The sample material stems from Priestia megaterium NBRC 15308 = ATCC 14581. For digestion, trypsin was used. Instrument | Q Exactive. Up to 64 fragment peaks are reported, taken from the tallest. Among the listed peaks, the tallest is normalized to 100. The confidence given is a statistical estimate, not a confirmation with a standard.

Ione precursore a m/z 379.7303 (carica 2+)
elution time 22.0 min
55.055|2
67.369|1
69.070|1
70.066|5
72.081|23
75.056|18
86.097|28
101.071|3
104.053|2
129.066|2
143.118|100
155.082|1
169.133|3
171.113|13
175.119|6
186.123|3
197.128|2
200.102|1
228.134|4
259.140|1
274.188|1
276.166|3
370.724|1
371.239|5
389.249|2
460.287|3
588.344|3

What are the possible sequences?
GIGAAITR (99%)

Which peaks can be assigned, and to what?
86.097 [immonium L/I], 101.071 [internal-GA-CO], 129.066 [internal-GA], 143.118 [a2], 171.113 [b2], 175.119 [y1], 200.102 [internal-GAA], 228.134 [b3], 259.140 [y2-NH3], 276.166 [y2], 370.724 [p-H2O^2], 371.239 [y3-H2O], 389.249 [y3], 460.287 [y4], 588.344 [y6]

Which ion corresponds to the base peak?
What appears at m/z 143.118 is a2, namely the first 2 residues (GI), charge 1+, minus CO.

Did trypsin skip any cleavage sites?
Missed cleavages: none.